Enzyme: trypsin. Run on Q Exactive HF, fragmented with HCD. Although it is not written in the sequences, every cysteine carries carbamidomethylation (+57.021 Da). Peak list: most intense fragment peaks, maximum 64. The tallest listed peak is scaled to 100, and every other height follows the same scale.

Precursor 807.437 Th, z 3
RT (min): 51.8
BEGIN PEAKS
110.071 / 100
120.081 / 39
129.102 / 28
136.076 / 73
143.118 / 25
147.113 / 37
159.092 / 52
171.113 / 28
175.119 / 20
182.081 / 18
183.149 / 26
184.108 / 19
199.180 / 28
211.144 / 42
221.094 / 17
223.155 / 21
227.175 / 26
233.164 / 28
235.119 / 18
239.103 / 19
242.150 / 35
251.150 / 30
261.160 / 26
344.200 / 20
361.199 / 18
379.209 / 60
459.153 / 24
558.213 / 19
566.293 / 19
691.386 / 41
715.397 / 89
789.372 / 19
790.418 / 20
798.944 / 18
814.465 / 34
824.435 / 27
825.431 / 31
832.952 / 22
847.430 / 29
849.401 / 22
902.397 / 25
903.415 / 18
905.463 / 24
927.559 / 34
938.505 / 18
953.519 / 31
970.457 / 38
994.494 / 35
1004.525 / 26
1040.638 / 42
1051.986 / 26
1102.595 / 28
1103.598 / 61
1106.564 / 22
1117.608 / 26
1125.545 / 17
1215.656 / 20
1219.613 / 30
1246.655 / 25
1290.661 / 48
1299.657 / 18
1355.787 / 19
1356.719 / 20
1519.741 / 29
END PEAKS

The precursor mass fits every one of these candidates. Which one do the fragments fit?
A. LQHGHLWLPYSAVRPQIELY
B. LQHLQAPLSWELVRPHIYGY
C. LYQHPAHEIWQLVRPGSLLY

B

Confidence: almost certain, 99%
What each peak is: y(1) at 182.08; y(2) at 239.10; y(7) at 905.46; y(8) at 1004.53; y(9) at 1117.61; y(10) at 1246.66; y(12) at 1519.74; b(2) at 242.15; b(3) at 379.21; b(6) at 691.39; b(16) 2+ at 953.52; b(3)-H2O at 361.20; immonium H at 110.07; immonium Y at 136.08; immonium W at 159.09